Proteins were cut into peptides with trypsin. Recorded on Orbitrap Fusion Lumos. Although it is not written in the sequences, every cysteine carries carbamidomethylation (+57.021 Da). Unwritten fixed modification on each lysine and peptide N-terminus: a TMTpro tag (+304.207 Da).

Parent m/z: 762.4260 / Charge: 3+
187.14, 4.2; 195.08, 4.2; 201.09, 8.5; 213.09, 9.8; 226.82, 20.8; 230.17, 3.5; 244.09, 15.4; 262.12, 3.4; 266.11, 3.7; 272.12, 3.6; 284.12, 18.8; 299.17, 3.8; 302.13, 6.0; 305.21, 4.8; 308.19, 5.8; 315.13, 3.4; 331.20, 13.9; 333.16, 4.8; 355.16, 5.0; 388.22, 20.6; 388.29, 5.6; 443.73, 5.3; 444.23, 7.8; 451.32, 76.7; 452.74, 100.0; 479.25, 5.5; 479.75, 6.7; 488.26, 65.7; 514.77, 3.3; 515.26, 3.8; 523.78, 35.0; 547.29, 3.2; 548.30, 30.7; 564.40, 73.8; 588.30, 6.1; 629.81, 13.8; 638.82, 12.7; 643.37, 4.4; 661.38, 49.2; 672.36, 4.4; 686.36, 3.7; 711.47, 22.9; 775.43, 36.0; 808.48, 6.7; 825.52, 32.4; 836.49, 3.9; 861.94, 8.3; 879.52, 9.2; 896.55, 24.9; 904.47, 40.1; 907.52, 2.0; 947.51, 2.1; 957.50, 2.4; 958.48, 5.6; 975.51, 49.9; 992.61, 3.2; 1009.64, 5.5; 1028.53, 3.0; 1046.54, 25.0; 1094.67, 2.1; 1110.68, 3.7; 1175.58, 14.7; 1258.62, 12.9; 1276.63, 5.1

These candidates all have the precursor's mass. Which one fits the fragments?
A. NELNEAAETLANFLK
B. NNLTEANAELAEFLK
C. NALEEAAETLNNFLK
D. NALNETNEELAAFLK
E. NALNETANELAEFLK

A, namely NELNEAAETLANFLK.

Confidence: 99%
Identified fragments:
y1 451.32
y2 564.40
b6 975.51
b3 661.38
b5 904.47
b4 775.43
y4 825.52
b2 548.30
b7 1046.54
y5 896.55
y3 711.47
internal AET-H2O 284.12
internal NE 244.09
b8 1175.58
b9-H2O 1258.62
y5-NH3 879.52
internal EA 201.09
y4-NH3 808.48
internal AET 302.13
b6-NH3 958.48
y6 1009.64
b9 1276.63
intact tag 305.21
internal ANF 333.16
b3-H2O 643.37
internal LAN 299.17
y7 1110.68
internal EAA 272.12
internal NF 262.12
internal NEA 315.13
y6-NH3 992.61
b7-H2O 1028.53
b6-H2O 957.50
a6 947.51